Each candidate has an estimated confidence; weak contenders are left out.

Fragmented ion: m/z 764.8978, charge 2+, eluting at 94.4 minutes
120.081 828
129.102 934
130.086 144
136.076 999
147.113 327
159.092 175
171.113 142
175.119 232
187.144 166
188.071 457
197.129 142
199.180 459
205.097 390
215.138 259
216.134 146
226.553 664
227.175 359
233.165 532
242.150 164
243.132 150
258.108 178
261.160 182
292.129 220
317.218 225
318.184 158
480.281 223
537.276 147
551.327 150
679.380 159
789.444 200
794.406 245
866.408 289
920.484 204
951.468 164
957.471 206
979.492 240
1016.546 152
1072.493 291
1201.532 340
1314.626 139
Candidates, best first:
#1 FIATKDIMYQIW - likely
Neutral mass: 1527.781 Da
Identified fragments: y(1) at 205.097, y(2) at 318.184, b(2) at 261.160, b(7) at 789.444, b(8) at 920.484, a(2) at 233.165, immonium F at 120.081, immonium Y at 136.076, immonium W at 159.092

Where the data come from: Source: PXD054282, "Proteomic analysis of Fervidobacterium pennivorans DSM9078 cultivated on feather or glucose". Sample: Fervidobacterium pennivorans DSM 9078. Digestion of the proteins employed trypsin. Note that the instrument was Orbitrap Exploris 480.